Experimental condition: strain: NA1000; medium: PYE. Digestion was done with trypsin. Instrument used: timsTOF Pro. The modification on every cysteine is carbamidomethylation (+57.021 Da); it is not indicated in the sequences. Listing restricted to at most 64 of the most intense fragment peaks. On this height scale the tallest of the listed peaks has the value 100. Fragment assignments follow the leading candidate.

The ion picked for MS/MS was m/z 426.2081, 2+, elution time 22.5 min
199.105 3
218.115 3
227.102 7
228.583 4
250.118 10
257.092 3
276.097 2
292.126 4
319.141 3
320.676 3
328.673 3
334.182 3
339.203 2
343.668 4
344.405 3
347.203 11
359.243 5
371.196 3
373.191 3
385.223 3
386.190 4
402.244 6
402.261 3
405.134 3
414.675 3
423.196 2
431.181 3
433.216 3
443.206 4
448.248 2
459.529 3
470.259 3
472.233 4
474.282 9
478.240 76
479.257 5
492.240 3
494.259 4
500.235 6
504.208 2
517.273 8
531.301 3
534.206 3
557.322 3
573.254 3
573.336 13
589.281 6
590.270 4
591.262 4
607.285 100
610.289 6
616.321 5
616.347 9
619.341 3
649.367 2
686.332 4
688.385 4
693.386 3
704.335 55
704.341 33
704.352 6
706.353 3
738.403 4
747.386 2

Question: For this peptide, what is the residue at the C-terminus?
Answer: Arginine, R.

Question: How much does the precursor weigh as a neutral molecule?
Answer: 850.402 Da, the result of (m/z minus 1.00728) times 2.

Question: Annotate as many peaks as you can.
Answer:
| m/z | ion |
|---|---|
| 227.10 | int PE |
| 343.67 | y(6)-18^2 |
| 347.20 | y(3) |
| 478.24 | y(4) |
| 589.28 | y(5)-18 |
| 590.27 | y(5)-17 |
| 607.29 | y(5) |
| 686.33 | y(6)-18 |
| 704.34 | y(6) |

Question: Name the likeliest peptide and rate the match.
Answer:
- FPEMATR (prob. 0.98)

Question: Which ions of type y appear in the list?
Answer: y3, y4, y5 and y6.